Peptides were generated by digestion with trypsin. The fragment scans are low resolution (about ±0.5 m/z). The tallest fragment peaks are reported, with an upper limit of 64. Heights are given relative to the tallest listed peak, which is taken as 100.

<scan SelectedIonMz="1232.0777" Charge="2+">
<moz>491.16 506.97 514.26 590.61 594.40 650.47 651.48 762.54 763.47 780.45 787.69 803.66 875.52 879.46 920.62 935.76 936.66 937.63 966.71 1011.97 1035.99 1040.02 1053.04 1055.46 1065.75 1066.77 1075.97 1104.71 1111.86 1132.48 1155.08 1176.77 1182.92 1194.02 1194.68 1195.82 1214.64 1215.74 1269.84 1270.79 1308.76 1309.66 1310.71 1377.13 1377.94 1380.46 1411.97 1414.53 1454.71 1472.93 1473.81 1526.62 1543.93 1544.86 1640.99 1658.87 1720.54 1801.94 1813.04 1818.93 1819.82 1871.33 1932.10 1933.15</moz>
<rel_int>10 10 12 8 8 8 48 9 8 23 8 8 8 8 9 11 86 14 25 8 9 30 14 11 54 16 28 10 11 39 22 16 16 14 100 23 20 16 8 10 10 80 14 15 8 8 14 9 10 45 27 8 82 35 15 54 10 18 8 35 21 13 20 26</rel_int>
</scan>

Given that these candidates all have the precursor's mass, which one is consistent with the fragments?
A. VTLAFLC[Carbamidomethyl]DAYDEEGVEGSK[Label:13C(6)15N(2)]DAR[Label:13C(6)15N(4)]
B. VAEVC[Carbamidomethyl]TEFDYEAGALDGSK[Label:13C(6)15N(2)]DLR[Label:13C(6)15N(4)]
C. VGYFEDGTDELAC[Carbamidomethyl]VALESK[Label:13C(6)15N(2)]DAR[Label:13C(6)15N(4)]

A, VTLAFLC[Carbamidomethyl]DAYDEEGVEGSK[Label:13C(6)15N(2)]DAR[Label:13C(6)15N(4)]. In terms of matched b and y ions, the counts are 23 for A, 4 for B and 4 for C.

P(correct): 0.99
Ions assigned: 514.26 = b5-H2O, 594.40 = y5, 651.48 = y6, 762.54 = y7-H2O, 780.45 = y7, 787.69 = b7-H2O, 879.46 = y8, 920.62 = b8, 936.66 = y9, 937.63 = y9 13C, 966.71 = y17++, 1040.02 = y18++, 1065.75 = y10, 1066.77 = y10 13C, 1075.97 = y19++, 1104.71 = b20++, 1132.48 = y20++, 1176.77 = y11-H2O, 1182.92 = y21++, 1194.68 = y11, 1195.82 = y11 13C, 1269.84 = b11, 1309.66 = y12, 1310.71 = y12 13C, 1454.71 = y13-H2O, 1472.93 = y13, 1473.81 = y13 13C, 1543.93 = y14, 1544.86 = y14 13C, 1658.87 = y15, 1801.94 = y16-NH3, 1813.04 = b16, 1818.93 = y16, 1819.82 = y16 13C, 1932.10 = y17, 1933.15 = y17 13C